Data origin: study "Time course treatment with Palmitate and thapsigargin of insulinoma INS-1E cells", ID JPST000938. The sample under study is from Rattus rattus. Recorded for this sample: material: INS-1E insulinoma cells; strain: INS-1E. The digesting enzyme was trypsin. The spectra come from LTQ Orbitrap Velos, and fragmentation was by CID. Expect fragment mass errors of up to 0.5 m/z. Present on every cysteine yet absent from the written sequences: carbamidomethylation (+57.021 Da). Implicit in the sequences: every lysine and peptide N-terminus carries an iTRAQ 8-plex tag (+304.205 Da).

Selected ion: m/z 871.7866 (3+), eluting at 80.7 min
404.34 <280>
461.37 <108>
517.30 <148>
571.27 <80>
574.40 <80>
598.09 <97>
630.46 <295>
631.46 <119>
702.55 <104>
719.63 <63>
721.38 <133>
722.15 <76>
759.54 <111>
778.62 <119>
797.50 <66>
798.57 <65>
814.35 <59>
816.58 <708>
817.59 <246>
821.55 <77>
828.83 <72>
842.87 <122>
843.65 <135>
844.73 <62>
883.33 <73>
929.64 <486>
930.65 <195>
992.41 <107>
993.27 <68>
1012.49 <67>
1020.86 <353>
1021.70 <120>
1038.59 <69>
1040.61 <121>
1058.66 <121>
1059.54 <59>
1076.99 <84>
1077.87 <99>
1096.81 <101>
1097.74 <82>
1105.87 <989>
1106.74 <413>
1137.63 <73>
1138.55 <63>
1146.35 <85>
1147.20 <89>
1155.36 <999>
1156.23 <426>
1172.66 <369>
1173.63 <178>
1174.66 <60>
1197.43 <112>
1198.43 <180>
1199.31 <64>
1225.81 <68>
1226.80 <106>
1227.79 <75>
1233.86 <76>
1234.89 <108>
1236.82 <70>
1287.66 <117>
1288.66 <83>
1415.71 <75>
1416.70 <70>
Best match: VGIGAFPTEQDNEIGELLQTR, carrying a sodium ion in place of a proton (+21.982 Da) at an undetermined site
Probability correct: 90%
Peak identities: 517.30 y4+ | 630.46 y5+ | 759.54 y6+ | 816.58 y7+ | 929.64 y8+ | 1058.66 y9+ | 1172.66 y10+ | 1287.66 y11+ | 1415.71 y12+ | 1020.86 y18++ | 1076.99 y19++ | 461.37 b2+ | 574.40 b3+ | 702.55 b5+ | 721.38 b11++ | 778.62 b12++ | 842.87 b13++ | 821.55 a6+ | 404.34 b1+ or y3+ | 992.41 b16++ or y17++ | 1096.81 b18-H2O++ or y20-H2O++ | 1105.87 y20++ or b18++ | 817.59 y7+ M+1 | 930.65 y8+ M+1 | 1059.54 y9+ M+1 | 1173.63 y10+ M+1 | 1288.66 y11+ M+1 | 1416.70 y12+ M+1